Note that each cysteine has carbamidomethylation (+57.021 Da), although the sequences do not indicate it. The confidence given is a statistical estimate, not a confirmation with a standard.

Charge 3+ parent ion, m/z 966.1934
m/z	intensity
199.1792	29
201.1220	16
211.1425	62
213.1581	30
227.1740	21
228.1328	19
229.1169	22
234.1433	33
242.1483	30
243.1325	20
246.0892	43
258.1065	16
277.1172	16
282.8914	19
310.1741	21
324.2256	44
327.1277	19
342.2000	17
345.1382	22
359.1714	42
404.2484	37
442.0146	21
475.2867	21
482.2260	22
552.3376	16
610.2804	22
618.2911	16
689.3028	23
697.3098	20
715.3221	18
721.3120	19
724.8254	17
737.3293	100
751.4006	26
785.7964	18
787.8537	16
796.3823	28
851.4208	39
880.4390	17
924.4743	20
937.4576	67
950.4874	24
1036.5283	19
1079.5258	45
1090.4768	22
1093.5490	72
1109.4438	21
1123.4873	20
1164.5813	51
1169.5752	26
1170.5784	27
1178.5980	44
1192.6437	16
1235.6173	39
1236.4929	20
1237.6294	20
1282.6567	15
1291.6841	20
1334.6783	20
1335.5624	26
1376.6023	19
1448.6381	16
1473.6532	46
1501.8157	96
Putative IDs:
- ESQIQEVINAGLIPILVEVLQQGDYK - 0.99
Molecular formula: C130H214N32O42 | Calculated mass: 2895.5593 Da | Error: -0.3 ppm | Matched intensity: 34% | From protein: Importin subunit alpha (KPNA2, A0A671TQX5) | Neutral mass: 2895.558 Da | Stretches of unproven order: E1-Q3, I4-E6, V7-G11, P14-I15, L20-Q21, G23-D24, Y25-K26
Peak assignments: {"y13": 1501.8157, "y9": 1079.5258, "internal LIP": 324.2256, "y10": 1178.5980, "y7": 851.4208, "internal AGL": 242.1483, "b7-H2O": 796.3823, "b11 isotope": 1170.5784, "b11": 1169.5752, "y8": 950.4874, "b3": 345.1382, "y5": 610.2804, "y4": 482.2260, "y2": 310.1741, "b6-H2O": 697.3098, "y11": 1291.6841, "y6-NH3": 721.3120, "b3-H2O": 327.1277, "b6": 715.3221, "internal EVI": 342.2000, "internal PILVE": 552.3376, "b12": 1282.6567}

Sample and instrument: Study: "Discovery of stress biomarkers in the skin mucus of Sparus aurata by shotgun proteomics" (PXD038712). In terms of species, the sample is from Sparus aurata. The sample: material: skin mucus; treatment: hypoxia. The peptides result from digestion with trypsin. Measurements were performed with Q Exactive as the instrument.